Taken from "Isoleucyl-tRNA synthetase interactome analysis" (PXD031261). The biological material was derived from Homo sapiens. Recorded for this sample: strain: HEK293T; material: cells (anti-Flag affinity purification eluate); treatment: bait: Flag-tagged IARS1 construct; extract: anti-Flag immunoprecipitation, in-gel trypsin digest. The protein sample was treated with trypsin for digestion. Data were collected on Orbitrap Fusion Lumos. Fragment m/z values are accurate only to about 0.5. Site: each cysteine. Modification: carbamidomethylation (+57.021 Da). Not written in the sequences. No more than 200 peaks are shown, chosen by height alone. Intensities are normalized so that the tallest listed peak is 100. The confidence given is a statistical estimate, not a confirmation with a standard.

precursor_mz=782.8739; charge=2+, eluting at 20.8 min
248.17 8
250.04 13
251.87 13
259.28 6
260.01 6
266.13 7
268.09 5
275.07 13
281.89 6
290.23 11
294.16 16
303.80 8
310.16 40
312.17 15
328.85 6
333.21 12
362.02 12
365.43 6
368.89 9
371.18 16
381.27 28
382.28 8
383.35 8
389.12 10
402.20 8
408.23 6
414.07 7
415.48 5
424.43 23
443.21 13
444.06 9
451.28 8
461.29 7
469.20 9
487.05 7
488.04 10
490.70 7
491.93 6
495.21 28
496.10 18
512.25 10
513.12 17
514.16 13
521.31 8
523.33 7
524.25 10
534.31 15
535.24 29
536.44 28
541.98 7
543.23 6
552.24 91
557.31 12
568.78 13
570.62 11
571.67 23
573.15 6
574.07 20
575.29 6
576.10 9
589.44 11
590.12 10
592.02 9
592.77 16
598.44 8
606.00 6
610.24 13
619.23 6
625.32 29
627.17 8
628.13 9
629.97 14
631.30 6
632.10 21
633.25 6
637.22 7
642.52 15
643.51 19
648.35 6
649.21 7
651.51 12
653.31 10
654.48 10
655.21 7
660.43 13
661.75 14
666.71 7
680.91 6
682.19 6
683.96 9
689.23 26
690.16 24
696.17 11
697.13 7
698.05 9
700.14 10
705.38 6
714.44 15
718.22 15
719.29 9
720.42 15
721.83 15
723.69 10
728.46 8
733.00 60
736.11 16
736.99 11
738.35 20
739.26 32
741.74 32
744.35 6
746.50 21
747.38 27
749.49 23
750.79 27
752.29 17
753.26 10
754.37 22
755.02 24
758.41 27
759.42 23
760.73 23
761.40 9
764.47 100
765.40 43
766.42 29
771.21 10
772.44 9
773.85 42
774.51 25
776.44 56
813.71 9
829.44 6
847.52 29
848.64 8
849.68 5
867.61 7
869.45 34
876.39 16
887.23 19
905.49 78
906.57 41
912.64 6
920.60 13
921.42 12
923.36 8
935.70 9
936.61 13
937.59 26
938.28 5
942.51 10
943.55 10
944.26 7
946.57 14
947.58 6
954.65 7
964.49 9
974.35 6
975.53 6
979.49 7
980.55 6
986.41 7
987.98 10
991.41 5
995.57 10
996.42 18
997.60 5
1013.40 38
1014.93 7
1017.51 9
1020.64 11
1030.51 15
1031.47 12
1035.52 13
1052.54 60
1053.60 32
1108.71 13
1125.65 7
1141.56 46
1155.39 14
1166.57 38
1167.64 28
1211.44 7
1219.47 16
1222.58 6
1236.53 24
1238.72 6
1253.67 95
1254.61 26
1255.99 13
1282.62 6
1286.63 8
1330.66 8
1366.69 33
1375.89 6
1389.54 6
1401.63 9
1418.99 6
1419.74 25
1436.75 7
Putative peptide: TPLSNFESHQNYK (99%)
Formula: C69H101N19O23; Monoisotopic mass: 1563.7318 Da; Explained intensity: 30%; Bond coverage: 10 of 12; Protein's organism: Homo sapiens; Termini: one end was not made by the enzyme; Residues whose order the peaks leave open: T1-P2, Y12-K13
Peak annotations:
m/z 294.16: b3-H2O
m/z 310.16: y2
m/z 312.17: b3
m/z 381.27: b4-H2O
m/z 382.28: b4-H2O 13C
m/z 495.21: b5-H2O
m/z 534.31: y4-H2O
m/z 552.24: y4
m/z 660.43: b6
m/z 758.41: y6-H2O
m/z 773.85: prec-H2O²⁺
m/z 776.44: y6
m/z 876.39: b8
m/z 905.49: y7
m/z 906.57: y7 13C
m/z 1013.40: b9
m/z 1035.52: y8-NH3
m/z 1052.54: y8
m/z 1053.60: y8 13C
m/z 1141.56: b10
m/z 1166.57: y9
m/z 1167.64: y9 13C
m/z 1236.53: y10-NH3
m/z 1253.67: y10
m/z 1254.61: y10 13C
m/z 1366.69: y11
m/z 1401.63: b12-NH3